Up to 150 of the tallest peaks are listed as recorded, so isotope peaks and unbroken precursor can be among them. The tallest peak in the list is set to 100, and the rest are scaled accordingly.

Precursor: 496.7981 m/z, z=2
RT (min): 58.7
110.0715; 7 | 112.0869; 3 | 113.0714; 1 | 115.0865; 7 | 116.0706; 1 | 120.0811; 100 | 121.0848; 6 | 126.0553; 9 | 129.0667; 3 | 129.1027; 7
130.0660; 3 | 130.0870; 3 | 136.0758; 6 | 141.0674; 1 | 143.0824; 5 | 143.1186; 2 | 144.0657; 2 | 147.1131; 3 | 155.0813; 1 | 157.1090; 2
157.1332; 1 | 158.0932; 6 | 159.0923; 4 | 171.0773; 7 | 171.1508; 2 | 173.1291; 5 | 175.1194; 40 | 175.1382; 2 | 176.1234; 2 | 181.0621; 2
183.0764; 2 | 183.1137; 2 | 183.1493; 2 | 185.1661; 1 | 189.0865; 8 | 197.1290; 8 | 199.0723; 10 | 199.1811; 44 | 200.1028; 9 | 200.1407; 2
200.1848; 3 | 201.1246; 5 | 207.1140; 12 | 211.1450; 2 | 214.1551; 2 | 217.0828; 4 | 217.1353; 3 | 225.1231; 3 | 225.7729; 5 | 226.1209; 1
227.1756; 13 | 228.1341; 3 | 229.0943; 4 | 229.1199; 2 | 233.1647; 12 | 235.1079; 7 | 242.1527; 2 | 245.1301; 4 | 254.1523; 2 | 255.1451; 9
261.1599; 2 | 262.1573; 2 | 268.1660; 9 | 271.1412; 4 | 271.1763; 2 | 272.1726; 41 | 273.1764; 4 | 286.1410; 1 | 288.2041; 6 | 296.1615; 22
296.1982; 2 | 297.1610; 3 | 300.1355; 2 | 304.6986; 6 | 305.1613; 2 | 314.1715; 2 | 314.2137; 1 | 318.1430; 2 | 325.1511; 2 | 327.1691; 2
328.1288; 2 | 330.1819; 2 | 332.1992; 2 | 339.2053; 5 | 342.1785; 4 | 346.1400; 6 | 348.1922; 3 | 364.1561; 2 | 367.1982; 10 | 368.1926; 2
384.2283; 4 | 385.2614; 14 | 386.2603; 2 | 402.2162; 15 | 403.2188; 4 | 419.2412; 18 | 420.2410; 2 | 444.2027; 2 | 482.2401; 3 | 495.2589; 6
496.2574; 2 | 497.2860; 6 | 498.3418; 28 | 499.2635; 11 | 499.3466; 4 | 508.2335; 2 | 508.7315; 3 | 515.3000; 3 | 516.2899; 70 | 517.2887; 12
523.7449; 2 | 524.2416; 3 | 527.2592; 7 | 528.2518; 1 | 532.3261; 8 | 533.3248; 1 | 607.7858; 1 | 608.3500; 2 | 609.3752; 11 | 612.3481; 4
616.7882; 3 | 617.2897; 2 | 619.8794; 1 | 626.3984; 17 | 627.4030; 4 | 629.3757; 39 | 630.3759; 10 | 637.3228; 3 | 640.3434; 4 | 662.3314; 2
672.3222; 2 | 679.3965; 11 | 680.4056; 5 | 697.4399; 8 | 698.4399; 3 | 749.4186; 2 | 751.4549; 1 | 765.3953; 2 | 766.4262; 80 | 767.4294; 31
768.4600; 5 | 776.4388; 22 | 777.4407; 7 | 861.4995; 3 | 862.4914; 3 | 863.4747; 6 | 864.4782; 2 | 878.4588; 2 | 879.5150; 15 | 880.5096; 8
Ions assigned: Imm-R-NH3 (112.0869) | Imm-F (120.0811) | Imm-F iso1 (121.0848) | y1-H2O (157.1090) | y1-NH3 (158.0932) | y1 (175.1194) | y1 iso1 (176.1234) | a2 (199.1811) | a2 iso1 (200.1848) | b2 (227.1756) | b3-H2O (296.1982) | y2-NH3 (305.1613) | LSF-H2O internal (330.1819) | LSF internal (348.1922) | y3-NH3 (402.2162) | y3-NH3 iso1 (403.2188) | y3 (419.2412) | y3 iso1 (420.2410) | y4-NH3 (515.3000) | y4 (532.3261) | y4 iso1 (533.3248) | y5 (679.3965) | y5 iso1 (680.4056) | y6 (766.4262) | y6 iso1 (767.4294) | y7-H2O (861.4995) | y7-NH3 (862.4914) | y7 (879.5150)
Putative peptide: ILSFLPFR, probability 90%
Chemical formula: C50H77N11O10; Error: -3.9 ppm; Share of listed intensity explained: 37%; Cleavages seen: 6 of 7; Order not shown by the fragments: P6-F7
Likely interfering peptide: [-17.0265]-QLAAQLIPR (2+), giving b2 (225.1231) | y2 (272.1726) | b3 (296.1615) | b4 (367.1982) | b5 (495.2589) | y4 (498.3418) | y5 (626.3984) | y6 (697.4399)

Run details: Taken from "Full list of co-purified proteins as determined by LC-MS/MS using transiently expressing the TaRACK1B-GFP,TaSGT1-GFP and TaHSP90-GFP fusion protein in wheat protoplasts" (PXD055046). Derived from Triticum aestivum. GFP-tagged wheat proteins TaRACK1B, TaSGT1 and TaHSP90 were transiently expressed in wheat protoplasts and immunoprecipitated to identify their co-purifying interacting proteins by LC-MS/MS. Each run holds the pull-down of one bait protein. The sample: material: protoplasts; genotype: transient expression of TaSGT1-GFP; treatment: bait TaSGT1-GFP; time: 16 h after transfection; extract: immunoprecipitation eluate. Digestion protease: trypsin. The fragments were produced by HCD.